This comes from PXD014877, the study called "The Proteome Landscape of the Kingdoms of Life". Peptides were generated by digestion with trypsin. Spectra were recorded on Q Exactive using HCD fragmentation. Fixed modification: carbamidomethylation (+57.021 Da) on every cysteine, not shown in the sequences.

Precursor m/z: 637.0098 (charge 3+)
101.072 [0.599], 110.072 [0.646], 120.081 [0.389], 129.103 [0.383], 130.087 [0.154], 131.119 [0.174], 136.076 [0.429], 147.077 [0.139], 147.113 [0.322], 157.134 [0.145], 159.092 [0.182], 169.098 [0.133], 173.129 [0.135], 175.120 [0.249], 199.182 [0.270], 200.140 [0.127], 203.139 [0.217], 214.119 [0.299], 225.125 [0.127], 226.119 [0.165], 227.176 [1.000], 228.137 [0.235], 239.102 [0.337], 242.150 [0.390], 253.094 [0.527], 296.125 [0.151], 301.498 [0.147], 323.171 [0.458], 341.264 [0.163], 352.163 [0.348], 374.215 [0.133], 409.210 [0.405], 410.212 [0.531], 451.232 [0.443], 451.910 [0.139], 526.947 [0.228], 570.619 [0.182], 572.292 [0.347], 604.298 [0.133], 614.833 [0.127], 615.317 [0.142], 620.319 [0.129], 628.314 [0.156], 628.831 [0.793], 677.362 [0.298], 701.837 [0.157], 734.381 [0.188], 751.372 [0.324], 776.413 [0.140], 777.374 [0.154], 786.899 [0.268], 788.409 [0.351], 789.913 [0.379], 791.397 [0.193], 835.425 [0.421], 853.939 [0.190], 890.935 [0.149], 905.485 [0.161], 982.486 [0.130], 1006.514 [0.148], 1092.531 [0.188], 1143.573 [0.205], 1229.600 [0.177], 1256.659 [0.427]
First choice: DHVYLQLHHLPPQQLA (0.99)
Modified residues: none
Chemical formula: C88H133N25O23
Bonds covered: 9 of 15
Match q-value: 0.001
Source protein: Succinate dehydrogenase [ubiquinone] flavoprotein subunit, mitochondrial (SDHA, Q9YHT1)
Position in protein: 363-378
Observed mass: 1908.008 Da
Peptide ends: one end was not made by the enzyme
Peaks accounted for: 101.072 Imm-Q | 110.072 Imm-H | 136.076 Imm-Y | 203.139 y2 | 253.094 b2 | 323.171 int(PPQ) | 352.163 b3 | 451.232 int(PPQQ) | 572.292 b9 2+ | 620.319 b10-NH3 2+ | 628.314 b5 | 628.831 b10 2+ | 677.362 b11 2+ | 789.913 b13 2+ | 853.939 b14 2+ | 1006.514 b8 | 1143.573 b9 | 1256.659 b10